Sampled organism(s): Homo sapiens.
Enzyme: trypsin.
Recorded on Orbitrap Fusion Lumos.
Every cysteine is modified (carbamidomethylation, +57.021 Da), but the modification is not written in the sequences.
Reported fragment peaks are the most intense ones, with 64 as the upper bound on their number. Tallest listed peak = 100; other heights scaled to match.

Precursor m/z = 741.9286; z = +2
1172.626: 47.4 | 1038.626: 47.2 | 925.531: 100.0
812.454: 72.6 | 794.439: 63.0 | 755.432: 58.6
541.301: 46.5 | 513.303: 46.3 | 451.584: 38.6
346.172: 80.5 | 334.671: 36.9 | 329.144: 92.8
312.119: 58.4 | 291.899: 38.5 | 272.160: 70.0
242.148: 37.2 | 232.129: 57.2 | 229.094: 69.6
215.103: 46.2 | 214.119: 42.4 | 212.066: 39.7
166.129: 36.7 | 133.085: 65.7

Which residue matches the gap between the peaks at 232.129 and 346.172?
gap=114.043; residue=asparagine (N); residue mass=114.043

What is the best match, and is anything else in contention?
TGLAGLEIGILVNNV
Conf.: 99%

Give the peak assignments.
214.119	y2-18
215.103	y2-17
229.094	internal NN
232.129	y2
242.148	internal GLA
272.160	b3
329.144	y3-17
346.172	y3
513.303	b6
541.301	y5-17
755.432	b8
794.439	b9-18
812.454	b9
925.531	b10
1038.626	b11

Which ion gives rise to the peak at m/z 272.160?
m/z 272.160 is assigned as b3, that is, the first 3 residues (TGL), charge 1+.

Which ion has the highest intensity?
Peak m/z 925.531 -> b10: the first 10 residues (TGLAGLEIGI), charge 1+.

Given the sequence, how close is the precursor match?
The deviation from the calculated m/z of 741.9299 is -1.8 ppm.